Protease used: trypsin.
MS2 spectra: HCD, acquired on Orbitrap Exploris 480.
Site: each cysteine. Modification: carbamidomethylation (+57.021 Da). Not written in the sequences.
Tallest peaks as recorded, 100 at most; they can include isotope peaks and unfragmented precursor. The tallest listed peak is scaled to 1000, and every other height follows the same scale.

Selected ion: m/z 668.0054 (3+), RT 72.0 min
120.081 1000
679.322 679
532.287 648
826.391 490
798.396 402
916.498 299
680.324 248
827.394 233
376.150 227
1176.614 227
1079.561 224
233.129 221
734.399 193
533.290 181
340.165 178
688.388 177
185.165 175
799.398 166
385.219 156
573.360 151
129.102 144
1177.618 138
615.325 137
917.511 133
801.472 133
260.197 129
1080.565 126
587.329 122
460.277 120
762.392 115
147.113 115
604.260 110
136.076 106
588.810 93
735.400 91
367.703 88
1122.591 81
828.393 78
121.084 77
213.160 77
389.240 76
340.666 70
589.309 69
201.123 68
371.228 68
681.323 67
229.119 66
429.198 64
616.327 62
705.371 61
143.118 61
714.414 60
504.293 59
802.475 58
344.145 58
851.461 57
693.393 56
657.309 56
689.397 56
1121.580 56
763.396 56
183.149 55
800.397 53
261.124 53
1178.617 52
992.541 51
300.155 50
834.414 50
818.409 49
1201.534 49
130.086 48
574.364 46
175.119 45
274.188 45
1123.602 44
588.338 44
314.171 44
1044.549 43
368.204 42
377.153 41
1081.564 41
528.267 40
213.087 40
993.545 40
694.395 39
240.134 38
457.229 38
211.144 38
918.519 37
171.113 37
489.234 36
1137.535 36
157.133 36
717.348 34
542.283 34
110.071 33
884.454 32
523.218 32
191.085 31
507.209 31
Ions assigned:
- 147.113: y1 +K
- 260.197: y2 +L
- 389.240: y3 +E
- 460.277: y4 +A
- 573.360: y5 +L
- 688.388: y6 +D
- 801.472: y7 +L
- 916.498: y8 +D
- 1079.561: y9 +Y
- 1176.614: y10 +P
- 588.810: y10++
- 385.219: b3 +RVE
- 532.287: b4 +F
- 679.322: b5 +M[+15.9949]
- 340.165: b5++
- 826.391: b6 +F
- 1201.534: b9 +PYD
- 129.102: y1-H2O
- 130.086: y1-NH3
- 371.228: y3-H2O
- 120.081: b2-NH3++
- 615.325: b5-CH4SO
- 762.392: b6-CH4SO
- 1137.535: b9-CH4SO
- 504.293: a4
- 798.396: a6
- 201.123: internal VE-CO
- 229.119: internal VE
- 233.129: internal PY-CO
- 261.124: internal PY
- 300.155: internal DLA
- 314.171: internal LAE
- 344.145: internal DLD
- 376.150: internal PYD
- 429.198: internal DLAE
- 489.234: internal PYDL
- 507.209: internal YDLD
- 523.218: internal VEFM[+15.9949]
- 604.260: internal PYDLD
- 717.348: internal PYDLDL
- 136.076: Imm-Y
- 340.666: b5++ isotope
- 377.153: internal PYD isotope
- 533.290: b4 isotope
- 574.364: y5 isotope
- 589.309: y10++ isotope
- 616.327: b5-CH4SO isotope
- 680.324: b5 isotope
- 681.323: b5 2nd isotope
- 689.397: y6 isotope
- 763.396: b6-CH4SO isotope
- 799.398: a6 isotope
- 800.397: a6 2nd isotope
- 802.475: y7 isotope
- 827.394: b6 isotope
- 828.393: b6 2nd isotope
- 1080.565: y9 isotope
- 1081.564: y9 2nd isotope
- 1177.618: y10 isotope
- 1178.617: y10 2nd isotope
Proposed sequence: RVEFM[+15.9949]FPYDLDLAELK
Certainty: 0.99
Elemental formula: C93H140N20O27S | Calculated monoisotopic mass: 2000.9918 Da | Share of listed intensity explained: 79% | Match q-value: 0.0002 | Precursor neutral mass: 2000.994 Da
Probable second peptide in the scan: VLEDALAQFLSK (2+), giving b2 213.160, b4 457.229, b5 528.267, y6 693.393, y9 992.541, y10 1121.580